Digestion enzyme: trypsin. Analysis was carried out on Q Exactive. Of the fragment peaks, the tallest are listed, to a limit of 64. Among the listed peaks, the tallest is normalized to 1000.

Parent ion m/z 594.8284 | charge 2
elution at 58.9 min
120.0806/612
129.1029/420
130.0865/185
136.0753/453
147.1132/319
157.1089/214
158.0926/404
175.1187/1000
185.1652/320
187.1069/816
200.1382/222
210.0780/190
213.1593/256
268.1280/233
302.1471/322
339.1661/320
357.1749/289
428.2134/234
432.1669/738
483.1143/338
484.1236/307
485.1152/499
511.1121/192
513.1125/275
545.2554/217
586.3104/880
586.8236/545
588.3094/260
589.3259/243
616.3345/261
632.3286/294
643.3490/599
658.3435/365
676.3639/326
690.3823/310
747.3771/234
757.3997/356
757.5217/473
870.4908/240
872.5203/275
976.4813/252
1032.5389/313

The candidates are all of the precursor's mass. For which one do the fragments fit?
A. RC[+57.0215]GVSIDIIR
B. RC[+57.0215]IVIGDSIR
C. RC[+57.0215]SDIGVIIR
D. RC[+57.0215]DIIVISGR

Candidate D: RC[+57.0215]DIIVISGR. Matching b and y ions: 3 for A, 3 for B, 3 for C and 8 for D.

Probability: 99%
What each peak is: 175.1187 y1, 872.5203 y8, 1032.5389 y9, 432.1669 b3, 545.2554 b4, 658.3435 b5, 757.3997 b6, 870.4908 b7, 157.1089 y1-H2O, 158.0926 y1-NH3, 302.1471 y3-NH3, 586.3104 precursor-NH3 2+